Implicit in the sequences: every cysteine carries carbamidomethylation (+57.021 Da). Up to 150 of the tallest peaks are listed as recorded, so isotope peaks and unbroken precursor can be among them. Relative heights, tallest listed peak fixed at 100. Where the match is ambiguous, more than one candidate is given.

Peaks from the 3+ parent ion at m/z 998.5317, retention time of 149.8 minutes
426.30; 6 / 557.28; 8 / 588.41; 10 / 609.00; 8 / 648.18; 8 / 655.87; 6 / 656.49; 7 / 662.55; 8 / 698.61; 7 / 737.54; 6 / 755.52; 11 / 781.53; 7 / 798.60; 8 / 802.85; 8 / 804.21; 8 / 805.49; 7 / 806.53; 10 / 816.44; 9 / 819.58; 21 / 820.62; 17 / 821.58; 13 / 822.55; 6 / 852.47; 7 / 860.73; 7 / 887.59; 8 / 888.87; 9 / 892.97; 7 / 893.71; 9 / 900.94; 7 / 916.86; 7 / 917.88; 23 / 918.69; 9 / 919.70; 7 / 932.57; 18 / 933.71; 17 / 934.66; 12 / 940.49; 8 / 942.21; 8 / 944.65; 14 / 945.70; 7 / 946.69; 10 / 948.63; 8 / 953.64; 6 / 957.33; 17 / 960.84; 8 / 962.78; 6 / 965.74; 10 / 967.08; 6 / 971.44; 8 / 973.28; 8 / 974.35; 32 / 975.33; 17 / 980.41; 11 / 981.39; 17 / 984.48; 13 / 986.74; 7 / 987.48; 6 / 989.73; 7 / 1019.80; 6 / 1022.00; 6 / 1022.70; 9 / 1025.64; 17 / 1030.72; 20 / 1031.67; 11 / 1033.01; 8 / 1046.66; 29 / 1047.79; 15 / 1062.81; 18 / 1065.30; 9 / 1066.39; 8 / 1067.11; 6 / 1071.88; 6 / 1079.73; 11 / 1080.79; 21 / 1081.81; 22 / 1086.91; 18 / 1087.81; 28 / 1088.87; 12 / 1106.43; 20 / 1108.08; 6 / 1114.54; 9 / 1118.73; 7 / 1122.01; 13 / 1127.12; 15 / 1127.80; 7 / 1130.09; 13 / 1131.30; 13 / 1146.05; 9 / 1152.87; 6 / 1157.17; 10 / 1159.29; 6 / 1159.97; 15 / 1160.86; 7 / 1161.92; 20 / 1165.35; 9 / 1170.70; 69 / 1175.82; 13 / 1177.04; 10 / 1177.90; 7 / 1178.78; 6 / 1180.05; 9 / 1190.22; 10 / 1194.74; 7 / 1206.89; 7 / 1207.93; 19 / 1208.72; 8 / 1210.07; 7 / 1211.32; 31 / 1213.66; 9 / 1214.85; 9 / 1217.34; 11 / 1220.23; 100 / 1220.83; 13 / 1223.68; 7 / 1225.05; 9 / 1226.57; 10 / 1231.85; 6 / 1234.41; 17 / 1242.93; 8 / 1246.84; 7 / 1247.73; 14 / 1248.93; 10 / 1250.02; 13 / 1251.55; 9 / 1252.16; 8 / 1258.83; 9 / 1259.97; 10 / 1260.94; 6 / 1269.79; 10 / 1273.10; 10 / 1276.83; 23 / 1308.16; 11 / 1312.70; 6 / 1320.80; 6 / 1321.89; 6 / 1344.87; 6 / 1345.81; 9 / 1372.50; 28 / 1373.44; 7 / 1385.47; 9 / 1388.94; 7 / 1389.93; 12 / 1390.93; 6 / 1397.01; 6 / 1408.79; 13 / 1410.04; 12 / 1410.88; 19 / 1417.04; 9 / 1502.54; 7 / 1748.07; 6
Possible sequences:
  HLLTDVHQPYGTEIN(+0.98)DILLSALGLTMK, 80%
  HLLTDVHQPYGTEINDILLSALGLTMK at M+1, 10%
The 1 Da shift has two readings: isotope or deamidation.
Organism: Bacillus subtilis
Annotated peaks under the best match: y6 (662.55); b14 2+ (802.85); b7 or y15 2+ (816.44); b16 2+ (917.88); b8 (944.65); b8 isotope (945.70); b17 2+ (974.35); y19 2+ (1025.64); y10 (1046.66); y10 isotope (1047.79); b19 2+ (1087.81); b20 2+ (1131.30); y22 2+ (1207.93); b23 2+ (1251.55); b24 2+ (1308.16); y25 2+ (1372.50); y13 (1389.93); y13 isotope (1390.93)

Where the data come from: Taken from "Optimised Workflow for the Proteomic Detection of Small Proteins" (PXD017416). Sampled organism(s): Bacillus subtilis subsp. subtilis str. 168. Sample details: strain: 168 trp+; material: cells; extract: trypsin digest; method: LTQ Orbitrap Elite, CID. The proteins had been digested by trypsin. Fragmented using CID. Fragment m/z values are accurate only to about 0.5.